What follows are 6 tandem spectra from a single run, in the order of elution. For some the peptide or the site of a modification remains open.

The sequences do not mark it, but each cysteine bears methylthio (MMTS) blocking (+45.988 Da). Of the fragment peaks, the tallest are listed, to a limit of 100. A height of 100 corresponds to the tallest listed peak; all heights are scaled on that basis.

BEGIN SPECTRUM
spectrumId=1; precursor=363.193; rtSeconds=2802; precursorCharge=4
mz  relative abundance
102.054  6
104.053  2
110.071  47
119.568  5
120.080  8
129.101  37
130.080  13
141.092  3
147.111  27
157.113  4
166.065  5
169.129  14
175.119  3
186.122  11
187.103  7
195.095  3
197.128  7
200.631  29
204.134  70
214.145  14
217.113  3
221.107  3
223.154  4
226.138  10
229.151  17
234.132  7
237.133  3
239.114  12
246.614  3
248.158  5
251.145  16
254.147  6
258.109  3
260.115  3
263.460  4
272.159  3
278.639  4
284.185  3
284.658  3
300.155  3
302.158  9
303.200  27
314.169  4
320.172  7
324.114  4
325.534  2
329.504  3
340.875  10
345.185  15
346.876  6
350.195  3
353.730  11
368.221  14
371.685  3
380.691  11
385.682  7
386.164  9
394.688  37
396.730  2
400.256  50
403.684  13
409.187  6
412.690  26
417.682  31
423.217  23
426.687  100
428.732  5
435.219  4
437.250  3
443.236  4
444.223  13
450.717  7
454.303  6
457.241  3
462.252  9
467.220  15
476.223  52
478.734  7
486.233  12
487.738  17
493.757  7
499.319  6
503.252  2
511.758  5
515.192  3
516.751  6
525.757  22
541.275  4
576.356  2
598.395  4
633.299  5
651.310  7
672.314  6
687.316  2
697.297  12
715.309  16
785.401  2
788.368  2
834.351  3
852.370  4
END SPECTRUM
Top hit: HTM[Oxidation]ESLHVVPVGK
Confidence in the match: moderate
Annotated peaks: imm. E at 102.054, imm. M at 104.053, imm. H at 110.071, y1-H2O at 129.101, y1 at 147.111, y2-H2O at 186.122, int. VP at 197.128, y4 2+ at 200.631, y2 at 204.134, b2-H2O at 221.107, int. HV at 237.133, b2 at 239.114, y3 at 303.200, y4 at 400.256, b7-H2O 2+ at 417.682, b7 2+ at 426.687, b12 3+ at 435.219, int. SLHV at 437.250, b8-H2O 2+ at 467.220, b8 2+ at 476.223, y5 at 499.319, b4 at 515.192, b9-H2O 2+ at 516.751, b9 2+ at 525.757, y6 at 598.395, b6-CH4SO at 651.310, a6 at 687.316, b6-H2O at 697.297, b6 at 715.309, b7-CH4SO at 788.368, b7-H2O at 834.351, b7 at 852.370

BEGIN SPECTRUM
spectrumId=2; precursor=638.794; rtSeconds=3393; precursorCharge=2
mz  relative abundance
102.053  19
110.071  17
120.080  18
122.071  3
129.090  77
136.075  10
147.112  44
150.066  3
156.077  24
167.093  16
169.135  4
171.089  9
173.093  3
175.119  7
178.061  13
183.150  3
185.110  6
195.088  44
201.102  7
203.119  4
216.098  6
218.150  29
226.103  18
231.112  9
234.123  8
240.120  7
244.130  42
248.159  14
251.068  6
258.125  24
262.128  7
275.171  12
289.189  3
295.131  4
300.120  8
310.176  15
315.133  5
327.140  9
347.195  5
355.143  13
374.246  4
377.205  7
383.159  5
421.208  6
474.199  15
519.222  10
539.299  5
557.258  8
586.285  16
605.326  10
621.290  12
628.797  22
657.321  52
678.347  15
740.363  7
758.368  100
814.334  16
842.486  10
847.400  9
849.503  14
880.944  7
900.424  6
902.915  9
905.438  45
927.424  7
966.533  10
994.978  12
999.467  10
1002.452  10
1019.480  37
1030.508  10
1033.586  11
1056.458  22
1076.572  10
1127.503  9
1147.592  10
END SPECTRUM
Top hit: GAENFTAD[Dehydrated]DVQK
Confidence in the match: weak
Alternatives: GAENFTADD[Dehydrated]VQK (weak)
Localization is not certain.
Annotated peaks, assuming the first: imm. F at 120.080, y1 at 147.112, y2 at 275.171, int. AD[Dehydrated]DV at 383.159, b5 at 519.222, y5 at 586.285, y6 at 657.321, y7-H2O at 740.363, y7 at 758.368, y8 at 905.438, y9-NH3 at 1002.452, y9 at 1019.480

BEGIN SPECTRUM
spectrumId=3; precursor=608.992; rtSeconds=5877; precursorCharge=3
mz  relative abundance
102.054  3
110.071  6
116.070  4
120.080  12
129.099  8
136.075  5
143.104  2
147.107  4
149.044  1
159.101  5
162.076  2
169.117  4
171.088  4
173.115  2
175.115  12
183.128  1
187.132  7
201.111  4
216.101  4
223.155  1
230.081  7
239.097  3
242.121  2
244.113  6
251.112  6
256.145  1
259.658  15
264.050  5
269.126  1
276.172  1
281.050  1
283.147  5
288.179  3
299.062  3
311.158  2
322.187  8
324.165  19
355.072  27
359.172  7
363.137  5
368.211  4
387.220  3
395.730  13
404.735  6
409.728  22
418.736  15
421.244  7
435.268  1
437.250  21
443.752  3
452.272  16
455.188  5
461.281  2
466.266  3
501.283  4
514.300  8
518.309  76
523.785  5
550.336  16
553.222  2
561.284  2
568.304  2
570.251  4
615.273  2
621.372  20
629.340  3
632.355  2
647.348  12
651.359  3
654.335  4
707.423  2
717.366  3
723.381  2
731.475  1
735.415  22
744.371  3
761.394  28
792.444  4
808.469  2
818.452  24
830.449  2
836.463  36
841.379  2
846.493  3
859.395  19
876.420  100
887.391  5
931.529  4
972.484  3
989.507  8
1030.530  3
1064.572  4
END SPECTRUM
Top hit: SVHILANTIDNEPVFR
Confidence in the match: very strong
Annotated peaks: imm. E at 102.054, imm. H at 110.071, imm. F at 120.080, y4 2+ at 259.658, y2 at 322.187, b3 at 324.165, b7 2+ at 368.211, b8-H2O 2+ at 409.728, b8 2+ at 418.736, int. HILA at 435.268, b4 at 437.250, y4-NH3 at 501.283, y4 at 518.309, b10-H2O 2+ at 523.785, b5 at 550.336, b6 at 621.372, y5-H2O at 629.340, y5 at 647.348, b12 2+ at 654.335, a7 at 707.423, b7 at 735.415, y6-NH3 at 744.371, y6 at 761.394, a8 at 808.469, b8-H2O at 818.452, b8 at 836.463, y7-NH3 at 859.395, y7 at 876.420, b9-H2O at 931.529, y8-NH3 at 972.484, y8 at 989.507, b10 at 1064.572

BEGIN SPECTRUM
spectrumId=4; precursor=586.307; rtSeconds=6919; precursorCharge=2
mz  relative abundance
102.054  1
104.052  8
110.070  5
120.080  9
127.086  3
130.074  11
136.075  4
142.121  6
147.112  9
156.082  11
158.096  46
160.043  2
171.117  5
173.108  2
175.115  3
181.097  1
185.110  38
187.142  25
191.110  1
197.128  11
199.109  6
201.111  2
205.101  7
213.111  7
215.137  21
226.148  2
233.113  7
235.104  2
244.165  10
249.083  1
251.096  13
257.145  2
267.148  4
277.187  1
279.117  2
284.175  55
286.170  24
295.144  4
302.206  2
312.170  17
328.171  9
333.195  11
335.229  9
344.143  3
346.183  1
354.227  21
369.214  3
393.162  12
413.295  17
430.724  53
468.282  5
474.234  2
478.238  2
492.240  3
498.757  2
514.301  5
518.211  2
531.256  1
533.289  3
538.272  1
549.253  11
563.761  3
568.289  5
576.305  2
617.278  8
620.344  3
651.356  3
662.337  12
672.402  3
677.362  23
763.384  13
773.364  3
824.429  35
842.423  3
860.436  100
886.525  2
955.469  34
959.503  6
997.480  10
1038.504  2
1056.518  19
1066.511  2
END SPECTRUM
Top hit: ITMFGSSLWK picked at isotope +2
Confidence in the match: very strong
Annotated peaks: imm. M at 104.052, imm. F at 120.080, y1 at 147.112, a2 at 187.142, b2-H2O at 197.128, b2 at 215.137, b3-H2O at 328.171, y2 at 333.195, b3 at 346.183, int. SSLW at 474.234, y8 2+ at 478.238, p-H2O 2+ at 576.305, y5 at 620.344, y6 at 677.362, y7 at 824.429, y8 at 955.469, y9-H2O at 1038.504, y9 at 1056.518

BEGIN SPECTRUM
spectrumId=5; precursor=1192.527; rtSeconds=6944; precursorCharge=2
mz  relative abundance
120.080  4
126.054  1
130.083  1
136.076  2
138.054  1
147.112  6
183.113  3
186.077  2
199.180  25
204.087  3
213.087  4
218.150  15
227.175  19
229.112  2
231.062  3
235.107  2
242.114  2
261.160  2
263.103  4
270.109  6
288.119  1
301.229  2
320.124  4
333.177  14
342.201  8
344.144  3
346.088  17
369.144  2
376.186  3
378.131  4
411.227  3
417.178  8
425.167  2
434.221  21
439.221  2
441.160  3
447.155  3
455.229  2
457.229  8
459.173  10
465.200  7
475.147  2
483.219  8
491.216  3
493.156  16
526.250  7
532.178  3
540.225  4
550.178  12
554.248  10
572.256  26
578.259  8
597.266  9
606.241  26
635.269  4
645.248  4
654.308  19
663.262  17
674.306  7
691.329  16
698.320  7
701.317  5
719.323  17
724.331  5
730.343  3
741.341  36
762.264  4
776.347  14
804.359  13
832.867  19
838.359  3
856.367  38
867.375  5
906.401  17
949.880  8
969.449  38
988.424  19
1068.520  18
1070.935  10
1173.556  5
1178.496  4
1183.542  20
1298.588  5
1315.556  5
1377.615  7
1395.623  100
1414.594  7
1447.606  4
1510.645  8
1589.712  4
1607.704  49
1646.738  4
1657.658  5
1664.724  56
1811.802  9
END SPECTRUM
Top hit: LIDDDFGPDPDDVLDSGYTDAK picked at isotope +1
Confidence in the match: very strong
Annotated peaks: imm. F at 120.080, imm. Y at 136.076, y1 at 147.112, a2 at 199.180, int. PD at 213.087, y2 at 218.150, b2 at 227.175, int. DD at 231.062, int. DF-CO at 235.107, int. DF at 263.103, int. GPD at 270.109, int. TDA at 288.119, int. DFG at 320.124, y3 at 333.177, b3 at 342.201, int. IDD at 344.144, int. DDD at 346.088, int. DDF at 378.131, int. DFGP at 417.178, int. PDPD at 425.167, y4 at 434.221, b4-H2O at 439.221, b4 at 457.229, int. IDDD at 459.173, int. DDDF at 493.156, b5-H2O at 554.248, b5 at 572.256, y6 at 654.308, a6 at 691.329, y13 2+ at 698.320, b6-H2O at 701.317, b6 at 719.323, y7 at 741.341, b7 at 776.347, y15 2+ at 804.359, y16 2+ at 832.867, y8-H2O at 838.359, y8 at 856.367, y17 2+ at 906.401, y9 at 969.449, b9 at 988.424, y10 at 1068.520, y11 at 1183.542, y13-H2O at 1377.615, y13 at 1395.623, b13 at 1414.594, y14 at 1510.645, y15 at 1607.704, y16 at 1664.724, y17 at 1811.802

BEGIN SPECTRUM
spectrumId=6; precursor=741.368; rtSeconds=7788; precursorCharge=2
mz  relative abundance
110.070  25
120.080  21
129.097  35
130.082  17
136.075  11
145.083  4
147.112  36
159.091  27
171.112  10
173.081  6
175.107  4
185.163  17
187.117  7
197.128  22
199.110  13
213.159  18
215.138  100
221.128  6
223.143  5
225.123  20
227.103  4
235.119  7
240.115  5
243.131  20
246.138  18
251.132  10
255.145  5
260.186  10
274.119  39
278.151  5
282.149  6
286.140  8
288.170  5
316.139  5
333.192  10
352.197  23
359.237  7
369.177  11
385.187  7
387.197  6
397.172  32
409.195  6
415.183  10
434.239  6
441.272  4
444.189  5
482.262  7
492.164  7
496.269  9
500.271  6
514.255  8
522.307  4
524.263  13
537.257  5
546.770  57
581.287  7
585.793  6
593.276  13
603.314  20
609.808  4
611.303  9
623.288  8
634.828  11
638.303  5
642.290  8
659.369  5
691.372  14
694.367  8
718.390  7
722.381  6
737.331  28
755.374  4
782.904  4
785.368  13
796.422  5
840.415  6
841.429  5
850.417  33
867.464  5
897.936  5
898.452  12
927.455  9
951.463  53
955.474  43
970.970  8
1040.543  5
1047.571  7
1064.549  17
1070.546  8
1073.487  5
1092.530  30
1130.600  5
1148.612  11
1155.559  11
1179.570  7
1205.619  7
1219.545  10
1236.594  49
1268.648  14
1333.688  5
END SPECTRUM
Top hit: SWLHGIFTGACLK picked at isotope +3
Confidence in the match: strong
Annotated peaks: imm. H at 110.070, imm. F at 120.080, y1 at 147.112, imm. W at 159.091, b2 at 274.119, b3 at 387.197, y3 at 409.195, a4 at 496.269, b4 at 524.263, y5 at 537.257, y10 2+ at 546.770, b5 at 581.287, y11 2+ at 603.314, y6 at 638.303, b6 at 694.367, y7 at 785.368, b7 at 841.429, y8 at 898.452, y9 at 955.474, b10 at 1070.546, y10 at 1092.530, y11 at 1205.619, b11 at 1219.545

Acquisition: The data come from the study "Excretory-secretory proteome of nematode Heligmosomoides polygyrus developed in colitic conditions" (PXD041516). Species: Heligmosomoides polygyrus bakeri. Experimental condition: material: excretory-secretory products; time: L4 stage (6 days post infection). The peptides result from digestion with trypsin. Acquisition instrument: LTQ Orbitrap Elite.